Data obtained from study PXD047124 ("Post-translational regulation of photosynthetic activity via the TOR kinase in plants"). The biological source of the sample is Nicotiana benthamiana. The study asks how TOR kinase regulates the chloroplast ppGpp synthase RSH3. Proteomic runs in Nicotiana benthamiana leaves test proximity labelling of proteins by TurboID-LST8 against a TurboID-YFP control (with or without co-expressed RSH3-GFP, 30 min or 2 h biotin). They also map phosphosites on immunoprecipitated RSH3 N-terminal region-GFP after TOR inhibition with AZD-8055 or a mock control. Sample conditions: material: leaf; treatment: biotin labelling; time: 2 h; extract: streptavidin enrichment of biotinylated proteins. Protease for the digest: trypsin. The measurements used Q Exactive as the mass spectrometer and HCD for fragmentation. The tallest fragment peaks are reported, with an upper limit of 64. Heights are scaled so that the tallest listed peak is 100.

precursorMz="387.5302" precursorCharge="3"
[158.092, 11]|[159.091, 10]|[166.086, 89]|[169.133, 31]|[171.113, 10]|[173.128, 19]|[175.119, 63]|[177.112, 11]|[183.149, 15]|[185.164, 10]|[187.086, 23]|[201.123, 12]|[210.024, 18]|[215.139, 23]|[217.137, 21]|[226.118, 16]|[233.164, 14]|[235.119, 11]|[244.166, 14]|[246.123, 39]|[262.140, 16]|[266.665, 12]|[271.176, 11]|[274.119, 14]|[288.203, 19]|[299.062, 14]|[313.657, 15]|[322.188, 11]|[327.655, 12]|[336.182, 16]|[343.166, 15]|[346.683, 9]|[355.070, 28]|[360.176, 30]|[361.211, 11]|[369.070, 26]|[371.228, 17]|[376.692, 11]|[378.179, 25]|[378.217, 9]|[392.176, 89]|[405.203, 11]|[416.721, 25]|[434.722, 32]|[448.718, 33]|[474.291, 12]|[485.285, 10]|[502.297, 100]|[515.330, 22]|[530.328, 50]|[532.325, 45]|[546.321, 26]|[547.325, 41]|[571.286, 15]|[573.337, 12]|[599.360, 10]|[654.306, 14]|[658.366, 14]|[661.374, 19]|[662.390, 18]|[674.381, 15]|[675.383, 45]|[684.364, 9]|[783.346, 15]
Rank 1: SGM[Oxidation]KPHELVF
Posterior probability: 0.90
Elemental formula: C52H81N13O15S; Share of listed intensity explained: 17%; Backbone bonds with an ion: 4 of 9; Stretches of unproven order: S1-H6
Interpreted peaks:
- y1, 166.086
- b7 2+, 392.176
- b8 2+, 448.718
- b7, 783.346
- b6, 654.306
- b6 2+, 327.655